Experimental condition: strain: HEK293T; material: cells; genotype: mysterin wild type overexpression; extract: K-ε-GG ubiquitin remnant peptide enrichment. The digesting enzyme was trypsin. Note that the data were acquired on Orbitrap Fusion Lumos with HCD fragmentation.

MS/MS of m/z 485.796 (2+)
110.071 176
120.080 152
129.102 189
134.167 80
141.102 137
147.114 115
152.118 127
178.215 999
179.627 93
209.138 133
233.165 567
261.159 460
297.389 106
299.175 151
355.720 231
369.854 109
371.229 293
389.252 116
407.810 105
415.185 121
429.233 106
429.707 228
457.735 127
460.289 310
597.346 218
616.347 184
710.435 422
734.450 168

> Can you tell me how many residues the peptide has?
It contains 7 residues.

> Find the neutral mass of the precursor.
From (m/z − 1.00728) × 2 we get 969.577 Da.

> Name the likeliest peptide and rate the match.
#1 FILHAK[GG]K: 99%

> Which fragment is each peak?
- y1, 147.11
- y2, 389.25
- y3, 460.29
- y4, 597.35
- y4 2+, 299.18
- y5, 710.44
- y5 2+, 355.72
- b2, 261.16
- y1-H2O, 129.10
- a2, 233.17
- H immonium, 110.07
- F immonium, 120.08

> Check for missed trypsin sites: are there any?
No.